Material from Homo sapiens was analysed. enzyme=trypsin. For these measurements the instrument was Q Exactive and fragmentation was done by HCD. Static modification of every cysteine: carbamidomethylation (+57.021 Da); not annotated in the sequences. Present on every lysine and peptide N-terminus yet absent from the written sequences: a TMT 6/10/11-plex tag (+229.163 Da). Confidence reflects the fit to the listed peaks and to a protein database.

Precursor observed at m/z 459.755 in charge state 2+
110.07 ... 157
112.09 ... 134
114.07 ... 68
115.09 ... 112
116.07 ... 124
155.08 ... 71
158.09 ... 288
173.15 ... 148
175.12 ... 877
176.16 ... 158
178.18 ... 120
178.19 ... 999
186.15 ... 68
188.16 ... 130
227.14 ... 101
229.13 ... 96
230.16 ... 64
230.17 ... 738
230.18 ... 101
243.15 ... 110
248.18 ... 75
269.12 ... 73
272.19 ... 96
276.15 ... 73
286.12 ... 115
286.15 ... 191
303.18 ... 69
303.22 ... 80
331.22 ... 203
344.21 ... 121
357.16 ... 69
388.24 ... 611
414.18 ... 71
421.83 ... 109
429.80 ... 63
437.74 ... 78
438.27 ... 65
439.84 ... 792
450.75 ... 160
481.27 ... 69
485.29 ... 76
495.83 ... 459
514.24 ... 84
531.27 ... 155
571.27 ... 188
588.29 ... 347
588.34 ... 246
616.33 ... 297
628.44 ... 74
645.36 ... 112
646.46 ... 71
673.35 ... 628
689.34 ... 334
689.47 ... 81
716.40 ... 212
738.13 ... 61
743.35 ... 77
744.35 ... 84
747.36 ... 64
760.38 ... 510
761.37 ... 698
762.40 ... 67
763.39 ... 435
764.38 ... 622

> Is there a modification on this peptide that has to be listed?
No.

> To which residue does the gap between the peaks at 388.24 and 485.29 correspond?
Between the peaks lies a gap of 97.05, matching proline (P), for which the residue mass is 97.05.

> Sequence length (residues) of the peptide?
Residue count: 7.

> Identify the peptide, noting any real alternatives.
TGPMGAR
Assignment confidence: confident

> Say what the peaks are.
imm. R-NH3 = 112.09 | y1-NH3+ = 158.09 | y1+ = 175.12 | y2-NH3+ = 229.13 | intact tag = 230.17 | int. GPM = 286.12 | y3-NH3+ = 286.15 | y3+ = 303.18 | a1+ = 303.22 | b1+ = 331.22 | int. PMGA = 357.16 | b2+ = 388.24 | p-H2O++ = 450.75 | b3+ = 485.29 | y5-NH3+ = 514.24 | y5+ = 531.27 | y6-NH3+ = 571.27 | y6+ = 588.29 | a4+ = 588.34 | b4+ = 616.33 | a5+ = 645.36 | b5+ = 673.35